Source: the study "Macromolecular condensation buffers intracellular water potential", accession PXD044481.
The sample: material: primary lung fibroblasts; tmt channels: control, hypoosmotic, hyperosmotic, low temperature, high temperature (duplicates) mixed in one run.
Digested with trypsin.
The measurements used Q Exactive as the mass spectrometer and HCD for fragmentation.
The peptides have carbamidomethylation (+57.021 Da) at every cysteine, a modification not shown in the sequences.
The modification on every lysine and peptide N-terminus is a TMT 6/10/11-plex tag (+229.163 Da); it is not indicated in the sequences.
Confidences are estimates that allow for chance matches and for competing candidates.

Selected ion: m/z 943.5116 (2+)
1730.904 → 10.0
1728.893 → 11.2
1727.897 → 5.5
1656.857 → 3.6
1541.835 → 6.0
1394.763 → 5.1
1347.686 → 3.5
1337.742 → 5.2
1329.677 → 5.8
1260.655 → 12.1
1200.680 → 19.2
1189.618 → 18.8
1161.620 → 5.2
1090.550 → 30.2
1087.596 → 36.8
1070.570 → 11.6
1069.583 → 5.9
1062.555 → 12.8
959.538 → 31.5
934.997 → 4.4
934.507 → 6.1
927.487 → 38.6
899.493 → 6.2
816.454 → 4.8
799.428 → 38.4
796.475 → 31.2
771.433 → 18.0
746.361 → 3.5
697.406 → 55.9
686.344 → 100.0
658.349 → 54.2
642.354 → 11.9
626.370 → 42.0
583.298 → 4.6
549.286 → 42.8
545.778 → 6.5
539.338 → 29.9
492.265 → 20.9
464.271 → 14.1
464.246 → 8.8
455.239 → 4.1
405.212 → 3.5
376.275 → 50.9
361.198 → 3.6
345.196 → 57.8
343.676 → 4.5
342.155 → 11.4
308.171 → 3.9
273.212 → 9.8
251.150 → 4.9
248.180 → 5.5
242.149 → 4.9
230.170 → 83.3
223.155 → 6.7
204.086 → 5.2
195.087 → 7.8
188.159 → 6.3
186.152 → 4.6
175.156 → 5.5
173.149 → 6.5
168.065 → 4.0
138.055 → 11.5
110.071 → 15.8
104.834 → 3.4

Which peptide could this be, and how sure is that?
DFGHIQYVASYK - 0.99

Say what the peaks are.
- 110.071: H immonium
- 195.087: int(GH)
- 223.155: int(HI-CO)
- 230.170: tag ion
- 242.149: int(IQ)
- 251.150: int(HI)
- 308.171: int(GHI)
- 342.155: int(FGH)
- 345.196: b(1)
- 376.275: y(1)
- 405.212: int(IQY)
- 455.239: b(6)-H2O 2+
- 464.246: b(6) 2+
- 464.271: a(2)
- 492.265: b(2)
- 539.338: y(2)
- 545.778: b(7) 2+
- 549.286: b(3)
- 626.370: y(3)
- 658.349: a(4)
- 686.344: b(4)
- 697.406: y(4)
- 771.433: a(5)
- 796.475: y(5)
- 799.428: b(5)
- 899.493: a(6)
- 927.487: b(6)
- 934.507: prec-H2O 2+
- 934.997: prec-NH3 2+
- 959.538: y(6)
- 1062.555: a(7)
- 1069.583: y(7)-H2O
- 1070.570: y(7)-NH3
- 1087.596: y(7)
- 1090.550: b(7)
- 1161.620: a(8)
- 1189.618: b(8)
- 1200.680: y(8)
- 1260.655: b(9)
- 1329.677: b(10)-H2O
- 1337.742: y(9)
- 1347.686: b(10)
- 1394.763: y(10)
- 1541.835: y(11)